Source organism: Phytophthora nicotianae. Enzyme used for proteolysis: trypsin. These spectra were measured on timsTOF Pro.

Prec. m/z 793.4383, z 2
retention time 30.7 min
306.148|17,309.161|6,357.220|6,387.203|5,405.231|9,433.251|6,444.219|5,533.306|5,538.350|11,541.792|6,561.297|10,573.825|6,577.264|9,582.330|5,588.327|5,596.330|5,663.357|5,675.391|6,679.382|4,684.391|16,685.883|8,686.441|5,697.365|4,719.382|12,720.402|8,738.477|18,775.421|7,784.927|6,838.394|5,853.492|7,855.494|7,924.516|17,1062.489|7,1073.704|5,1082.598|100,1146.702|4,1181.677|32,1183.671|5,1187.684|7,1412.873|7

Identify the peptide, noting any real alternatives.
FASVVGTADSIHLLR (0.99)

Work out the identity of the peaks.
b3 306.148
b4-H2O 387.203
a6 533.306
y4 538.350
y10 2+ 541.792
b6 561.297
y11-H2O 2+ 582.330
y13-H2O 2+ 675.391
y13 2+ 684.391
b14-H2O 2+ 697.365
parent-NH3 2+ 784.927
y7 853.492
y8 924.516
y10 1082.598
y11 1181.677

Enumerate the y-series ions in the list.
y4, y7, y8, y10, y11 and y13.

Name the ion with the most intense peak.
The peak at m/z 1082.598 is assigned to y10, which represents the last 10 residues (GTADSIHLLR), charge 1+.

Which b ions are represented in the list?
b3 and b6.